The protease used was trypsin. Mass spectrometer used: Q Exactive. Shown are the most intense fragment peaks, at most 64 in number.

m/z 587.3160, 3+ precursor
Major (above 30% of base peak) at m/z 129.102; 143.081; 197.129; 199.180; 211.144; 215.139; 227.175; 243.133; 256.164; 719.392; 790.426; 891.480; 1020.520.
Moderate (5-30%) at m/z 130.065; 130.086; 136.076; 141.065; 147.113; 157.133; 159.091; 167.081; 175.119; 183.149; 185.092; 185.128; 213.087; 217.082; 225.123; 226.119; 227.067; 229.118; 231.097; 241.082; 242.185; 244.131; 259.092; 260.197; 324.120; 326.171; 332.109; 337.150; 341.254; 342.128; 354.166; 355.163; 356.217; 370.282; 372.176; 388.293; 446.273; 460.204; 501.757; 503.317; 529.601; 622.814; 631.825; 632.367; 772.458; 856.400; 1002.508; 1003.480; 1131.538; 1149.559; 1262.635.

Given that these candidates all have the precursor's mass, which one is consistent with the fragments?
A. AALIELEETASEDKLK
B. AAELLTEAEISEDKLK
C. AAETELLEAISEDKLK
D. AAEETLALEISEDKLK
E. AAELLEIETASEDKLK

AALIELEETASEDKLK, option A. Match counts for b and y ions: 14 for A, 9 for B, 7 for C, 7 for D and 12 for E.

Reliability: 99%
Ions assigned: 129.102 [y1-H2O] | 130.086 [y1-NH3] | 143.081 [b2] | 147.113 [y1] | 242.185 [y2-H2O] | 256.164 [b3] | 260.197 [y2] | 332.109 [internal-SED] | 354.166 [internal-ELE-H2O] | 356.217 [internal-LIE] | 370.282 [y3-H2O] | 372.176 [internal-ELE] | 388.293 [y3] | 460.204 [internal-SEDK] | 501.757 [y9-H2O²⁺] | 503.317 [y4] | 622.814 [y11-H2O²⁺] | 631.825 [y11²⁺] | 632.367 [y5] | 719.392 [y6] | 790.426 [y7] | 891.480 [y8] | 1002.508 [y9-H2O] | 1003.480 [y9-NH3] | 1020.520 [y9] | 1131.538 [y10-H2O] | 1149.559 [y10] | 1262.635 [y11]